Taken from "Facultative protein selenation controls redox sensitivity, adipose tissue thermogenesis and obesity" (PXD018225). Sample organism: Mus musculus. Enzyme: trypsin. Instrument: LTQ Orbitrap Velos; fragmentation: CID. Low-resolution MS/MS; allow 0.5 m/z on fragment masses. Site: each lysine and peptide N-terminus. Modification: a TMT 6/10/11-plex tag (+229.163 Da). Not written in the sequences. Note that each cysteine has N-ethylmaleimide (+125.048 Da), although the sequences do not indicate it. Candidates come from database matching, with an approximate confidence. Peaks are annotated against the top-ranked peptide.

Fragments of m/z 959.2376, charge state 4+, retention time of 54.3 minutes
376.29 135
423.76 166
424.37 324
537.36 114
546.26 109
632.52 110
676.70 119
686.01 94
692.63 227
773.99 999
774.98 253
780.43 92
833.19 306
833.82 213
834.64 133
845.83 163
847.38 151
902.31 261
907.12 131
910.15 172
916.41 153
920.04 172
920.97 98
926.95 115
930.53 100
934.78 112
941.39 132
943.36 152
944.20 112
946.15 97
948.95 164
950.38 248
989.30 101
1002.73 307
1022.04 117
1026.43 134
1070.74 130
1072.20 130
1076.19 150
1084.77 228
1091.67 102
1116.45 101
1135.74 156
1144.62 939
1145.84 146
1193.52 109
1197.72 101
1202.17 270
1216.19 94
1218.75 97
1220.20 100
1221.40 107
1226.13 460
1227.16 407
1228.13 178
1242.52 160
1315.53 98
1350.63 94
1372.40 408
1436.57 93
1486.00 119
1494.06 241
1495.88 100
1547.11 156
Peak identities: 376.29 y1 +K; 847.38 y3 +KN; 424.37 y3++; 1091.67 y5 +ED; 632.52 y7++ +GD; 1350.63 y8 +S; 907.12 y11++ +FWE; 1022.04 y13++ +ET; 1116.45 y15++ +ST; 1144.62 y16++ +G; 1202.17 y17++ +D; 902.31 y20+++ +SLT; 1026.43 y24+++; 537.36 b8++; 773.99 b13++; 845.83 b15++ +GS; 1242.52 b21++; 1372.40 b24++ +SGD; 1436.57 b25++ +E; 1076.19 b19-H2O++; 1002.73 y23+++ or b18-H2O++
Proposed sequence: TSSRPAMIGSLTDGSTETFWESGDEDKNK, probability 99%
PTMs: only the fixed ones | Monoisotopic mass: 3832.9034 Da | Error: +4.7 ppm | Explained intensity: 44% | Bonds covered: 15 of 28 | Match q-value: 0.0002 | Observed mass: 3832.921 Da